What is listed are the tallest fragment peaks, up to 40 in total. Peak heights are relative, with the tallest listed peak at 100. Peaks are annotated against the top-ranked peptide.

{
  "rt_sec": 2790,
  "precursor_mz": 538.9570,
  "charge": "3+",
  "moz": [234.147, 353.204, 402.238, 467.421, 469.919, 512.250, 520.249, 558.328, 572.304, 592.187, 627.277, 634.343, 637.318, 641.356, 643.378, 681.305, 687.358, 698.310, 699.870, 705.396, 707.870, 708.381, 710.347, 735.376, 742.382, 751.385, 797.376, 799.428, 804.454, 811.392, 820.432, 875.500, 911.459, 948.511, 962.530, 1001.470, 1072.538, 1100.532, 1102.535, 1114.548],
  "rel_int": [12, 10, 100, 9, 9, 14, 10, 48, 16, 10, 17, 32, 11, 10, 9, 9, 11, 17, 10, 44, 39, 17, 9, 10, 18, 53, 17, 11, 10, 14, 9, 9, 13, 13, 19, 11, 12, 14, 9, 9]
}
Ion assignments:
mz,ion
234.15,y2 +SK
402.24,y4 +PA
558.33,y6 +GV
705.40,y7 +F
353.20,y7++
804.45,y8 +V
875.50,y9 +A
962.53,y10 +S
707.87,y14++
751.39,y15++ +S
811.39,b8
1114.55,b11 +VFG
641.36,y13-H2O++
742.38,y15-H2O++
Leading candidate: LSDVTHSAVFGVPASK
Confidence: very strong
PTMs: none | Elemental formula: C72H115N19O23 | Mass error: +4.9 ppm | Intensity explained: 54% | Backbone bonds with an ion: 10 of 15 | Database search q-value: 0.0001 | Protein: AP2-associated protein kinase 1 (AAK1, Q2M2I8) | Organism: Homo sapiens | Cleavage: one end was not made by the enzyme | Order not fixed by the main ion series: D3-H6, P13-A14, S15-K16

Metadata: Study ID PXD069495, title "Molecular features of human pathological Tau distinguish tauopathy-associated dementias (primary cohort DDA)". Sampled organism(s): Homo sapiens. Recorded for this sample: material: cerebral cortex; clinical group: Alzheimer disease; extract: sarkosyl-insoluble fraction. Protease: trypsin. For these measurements the instrument was timsTOF Pro.